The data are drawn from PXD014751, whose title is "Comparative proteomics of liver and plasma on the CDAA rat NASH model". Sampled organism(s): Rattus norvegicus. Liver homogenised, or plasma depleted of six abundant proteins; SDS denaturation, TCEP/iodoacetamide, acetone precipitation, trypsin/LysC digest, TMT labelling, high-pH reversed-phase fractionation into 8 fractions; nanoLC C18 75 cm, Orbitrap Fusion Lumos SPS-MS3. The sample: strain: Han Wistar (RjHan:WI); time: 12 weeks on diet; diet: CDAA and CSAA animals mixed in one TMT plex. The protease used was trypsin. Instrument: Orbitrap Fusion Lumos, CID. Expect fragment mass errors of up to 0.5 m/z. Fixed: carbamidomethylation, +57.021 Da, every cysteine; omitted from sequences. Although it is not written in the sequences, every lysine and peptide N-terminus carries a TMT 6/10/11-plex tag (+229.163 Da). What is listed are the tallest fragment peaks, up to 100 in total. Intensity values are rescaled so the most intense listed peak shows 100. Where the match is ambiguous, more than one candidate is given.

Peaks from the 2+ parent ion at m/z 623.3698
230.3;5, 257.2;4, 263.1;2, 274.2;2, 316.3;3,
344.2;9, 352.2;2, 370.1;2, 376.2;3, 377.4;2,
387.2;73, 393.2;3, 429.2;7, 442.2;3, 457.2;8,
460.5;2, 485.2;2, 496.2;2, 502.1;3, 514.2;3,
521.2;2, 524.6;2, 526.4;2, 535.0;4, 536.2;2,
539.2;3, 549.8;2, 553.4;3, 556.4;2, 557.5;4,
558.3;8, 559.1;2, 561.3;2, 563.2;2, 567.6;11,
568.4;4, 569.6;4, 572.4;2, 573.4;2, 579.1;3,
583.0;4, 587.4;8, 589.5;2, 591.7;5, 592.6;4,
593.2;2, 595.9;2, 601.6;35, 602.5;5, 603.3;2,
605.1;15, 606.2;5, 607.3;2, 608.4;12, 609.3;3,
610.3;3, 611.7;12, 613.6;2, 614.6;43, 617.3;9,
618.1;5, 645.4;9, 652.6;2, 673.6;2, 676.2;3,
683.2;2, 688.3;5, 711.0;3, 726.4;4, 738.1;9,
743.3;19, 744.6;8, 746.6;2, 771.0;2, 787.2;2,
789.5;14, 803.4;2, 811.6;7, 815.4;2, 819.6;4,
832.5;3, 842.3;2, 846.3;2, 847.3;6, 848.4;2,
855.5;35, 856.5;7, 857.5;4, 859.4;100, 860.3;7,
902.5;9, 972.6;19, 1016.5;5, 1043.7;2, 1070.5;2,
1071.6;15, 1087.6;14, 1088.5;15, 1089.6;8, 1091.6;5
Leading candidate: NLTSVDLVR
Certainty: 99%
Theoretical neutral mass: 1244.7291 Da; Precursor error: -3.3 ppm; Share of listed intensity explained: 46%; Backbone bonds with an ion: 7 of 8; Protein's organism: Rattus norvegicus; Peptide ends: one end was not made by the enzyme; Residues the ladder does not order: V5-D6
Annotation: 859.4 -> b6, 387.2 -> y3, 614.6 -> precursor-H2O++, 972.6 -> b7, 1071.6 -> b8, 789.5 -> y7, 902.5 -> y8, 344.2 -> b1, 617.3 -> a4, 645.4 -> b4, 457.2 -> b2, 558.3 -> b3, 860.3 -> b6 isotope, 429.2 -> a2, 688.3 -> y6, 726.4 -> b5-H2O, 316.3 -> a1, 842.3 -> b6-NH3, 485.2 -> y4-NH3, 559.1 -> b3 isotope